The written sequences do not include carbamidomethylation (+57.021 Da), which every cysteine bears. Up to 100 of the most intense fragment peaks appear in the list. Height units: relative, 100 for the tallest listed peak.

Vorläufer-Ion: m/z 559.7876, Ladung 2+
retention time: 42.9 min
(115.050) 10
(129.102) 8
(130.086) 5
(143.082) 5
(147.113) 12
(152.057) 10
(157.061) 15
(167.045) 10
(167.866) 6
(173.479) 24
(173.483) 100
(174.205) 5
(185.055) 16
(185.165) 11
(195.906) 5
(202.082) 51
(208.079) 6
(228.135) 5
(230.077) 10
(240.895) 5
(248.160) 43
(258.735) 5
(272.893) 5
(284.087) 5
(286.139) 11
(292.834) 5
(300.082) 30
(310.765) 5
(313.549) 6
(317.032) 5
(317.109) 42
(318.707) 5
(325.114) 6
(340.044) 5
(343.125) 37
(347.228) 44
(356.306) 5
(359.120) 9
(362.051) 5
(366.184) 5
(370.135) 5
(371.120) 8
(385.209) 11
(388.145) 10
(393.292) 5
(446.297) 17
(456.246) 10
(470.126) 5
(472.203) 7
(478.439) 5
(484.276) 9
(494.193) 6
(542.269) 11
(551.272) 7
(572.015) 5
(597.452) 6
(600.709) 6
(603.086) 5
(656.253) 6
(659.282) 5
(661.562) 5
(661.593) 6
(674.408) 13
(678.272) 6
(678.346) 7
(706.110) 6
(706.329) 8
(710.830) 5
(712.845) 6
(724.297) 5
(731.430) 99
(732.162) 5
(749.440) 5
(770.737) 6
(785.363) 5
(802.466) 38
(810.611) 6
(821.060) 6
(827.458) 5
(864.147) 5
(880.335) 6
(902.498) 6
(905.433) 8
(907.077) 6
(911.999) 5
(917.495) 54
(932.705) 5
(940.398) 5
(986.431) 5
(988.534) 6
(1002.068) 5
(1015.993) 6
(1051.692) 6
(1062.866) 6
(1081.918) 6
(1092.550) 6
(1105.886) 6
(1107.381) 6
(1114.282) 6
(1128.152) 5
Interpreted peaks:
  147.113 y1 +K
  248.160 y2 +T
  347.228 y3 +V
  446.297 y4 +V
  674.408 y6 +DL
  731.430 y7 +G
  802.466 y8 +A
  917.495 y9 +D
  202.082 b2 +SN
  317.109 b3 +D
  388.145 b4 +A
  129.102 y1-H2O
  130.086 y1-NH3
  185.055 b2-NH3
  300.082 b3-NH3
  370.135 b4-H2O
  371.120 b4-NH3
  656.253 b7-NH3
  551.272 p-NH3 2+
  230.077 int(ND)
  286.139 int(GDL)
  359.120 int(DAGD)
  385.209 int(GDLV)
Interpretation: SNDAGDLVVTK
Confidence: 0.99
Molecular formula: C46H79N13O19
Precursor mass error: -0.8 ppm
Share of listed intensity explained: 47%
Bond coverage: 8 of 10
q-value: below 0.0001
Protein: Uncharacterized protein (CHLRE_11g481500v5, A0A2K3D8R8)
Protein's organism: Chlamydomonas reinhardtii
Precursor neutral mass: 1117.561 Da
Order taken from the database: S1-N2, D6-L7

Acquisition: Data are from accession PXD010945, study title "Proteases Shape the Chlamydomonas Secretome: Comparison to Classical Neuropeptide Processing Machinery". The sample was obtained from Chlamydomonas reinhardtii. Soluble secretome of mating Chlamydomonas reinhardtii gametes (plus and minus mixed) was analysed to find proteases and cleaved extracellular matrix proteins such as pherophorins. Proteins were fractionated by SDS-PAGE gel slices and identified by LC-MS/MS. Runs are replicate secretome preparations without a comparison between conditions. Sample conditions: material: soluble secretome of mating gametes; extract: SDS-PAGE gel slice, tryptic digest. Digestion protease: trypsin. Acquired on Orbitrap Fusion with HCD.